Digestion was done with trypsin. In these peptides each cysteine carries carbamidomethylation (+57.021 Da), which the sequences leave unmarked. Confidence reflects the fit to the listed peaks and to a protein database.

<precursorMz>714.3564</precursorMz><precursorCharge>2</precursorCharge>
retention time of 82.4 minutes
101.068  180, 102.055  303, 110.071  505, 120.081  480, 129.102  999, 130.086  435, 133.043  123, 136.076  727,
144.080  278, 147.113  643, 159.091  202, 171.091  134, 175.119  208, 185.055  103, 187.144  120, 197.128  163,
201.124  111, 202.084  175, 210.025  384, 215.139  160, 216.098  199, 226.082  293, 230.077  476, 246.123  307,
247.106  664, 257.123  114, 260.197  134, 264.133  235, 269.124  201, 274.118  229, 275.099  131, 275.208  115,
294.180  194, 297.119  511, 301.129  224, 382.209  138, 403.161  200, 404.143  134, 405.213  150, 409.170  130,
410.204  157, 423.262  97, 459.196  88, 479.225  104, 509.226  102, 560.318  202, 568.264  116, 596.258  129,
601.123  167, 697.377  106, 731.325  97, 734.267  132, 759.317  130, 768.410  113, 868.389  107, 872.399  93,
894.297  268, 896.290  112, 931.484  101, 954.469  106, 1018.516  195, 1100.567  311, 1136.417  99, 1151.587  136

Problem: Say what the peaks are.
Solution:
147.113: y1+
260.197: y2+
423.262: y3+
560.318: y4+
697.377: y5+
768.410: y6+
931.484: y7+
1018.516: y8+
226.082: b2+
297.119: b3+
410.204: b4+
868.389: b8+
129.102: y1-H2O+
130.086: y1-NH3+
479.225: b5-H2O+
269.124: a3+
382.209: a4+
459.196: int. SYAH
509.226: int. YAHH
110.071: imm. H
136.076: imm. Y

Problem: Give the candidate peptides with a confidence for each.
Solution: [-17.0265]-QNALSYAHHYLK (prob. 0.99)

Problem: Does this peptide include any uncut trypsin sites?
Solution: Missed sites: 0.